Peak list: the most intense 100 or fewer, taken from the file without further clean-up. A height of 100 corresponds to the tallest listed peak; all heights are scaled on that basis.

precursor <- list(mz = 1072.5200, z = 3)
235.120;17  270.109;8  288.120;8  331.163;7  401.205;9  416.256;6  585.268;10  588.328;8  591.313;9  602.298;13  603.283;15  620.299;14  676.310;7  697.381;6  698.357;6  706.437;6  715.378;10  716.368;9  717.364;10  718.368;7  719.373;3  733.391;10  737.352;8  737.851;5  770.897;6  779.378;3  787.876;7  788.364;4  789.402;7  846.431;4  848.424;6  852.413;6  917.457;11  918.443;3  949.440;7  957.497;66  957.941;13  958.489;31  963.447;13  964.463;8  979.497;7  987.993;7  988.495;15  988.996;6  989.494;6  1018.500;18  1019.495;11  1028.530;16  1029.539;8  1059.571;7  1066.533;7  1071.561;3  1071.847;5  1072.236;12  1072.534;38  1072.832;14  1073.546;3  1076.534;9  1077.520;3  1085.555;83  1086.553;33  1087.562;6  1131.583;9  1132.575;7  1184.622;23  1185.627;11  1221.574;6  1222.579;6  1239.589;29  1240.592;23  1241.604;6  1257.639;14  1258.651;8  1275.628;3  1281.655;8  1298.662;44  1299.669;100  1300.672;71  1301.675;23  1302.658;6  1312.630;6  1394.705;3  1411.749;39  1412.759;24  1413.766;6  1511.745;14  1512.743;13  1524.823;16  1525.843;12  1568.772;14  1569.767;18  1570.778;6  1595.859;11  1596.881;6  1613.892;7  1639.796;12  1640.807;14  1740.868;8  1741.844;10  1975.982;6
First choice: [+42.0106]-KSDLFQEDLYPPTAGPDPALTAEEWLGGR
Confidence: probable
Mods: acetylation on the N-terminus; Precursor error: -2.4 ppm; Bond coverage: 10 of 28; Species: Homo sapiens; Order not fixed by the main ion series: K1-P12, P16-D17, P18-A19, A22-E23, W25-R29
Fragment matches: b4-NH3++ (235.120); int. GPD (270.109); y5 (588.328); y6 (717.364); y6 isotope (718.368); y6 2nd isotope (719.373); y8 (917.457); y9 (1018.500); y9 isotope (1019.495); prec-H2O+++ (1066.533); y10 (1131.583); y11-H2O (1184.622); y11-H2O isotope (1185.627); y12-H2O (1281.655); y12 (1299.669); y12 isotope (1300.672); y12 2nd isotope (1301.675); y14 (1511.745); y14 isotope (1512.743); y15 (1568.772); y15 isotope (1569.767); y15 2nd isotope (1570.778); y16 (1639.796); y16 isotope (1640.807); y17 (1740.868)

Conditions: Sample source (organism): Homo sapiens. Recorded for this sample: material: colon mucosa biopsy (sigmoid); clinical group: ulcerative colitis (non-inflamed tissue); method: nanoLC C18, Q Exactive Plus, positive DDA, label-free. Peptides were produced with trypsin as the protease. MS2 fragmentation method: HCD.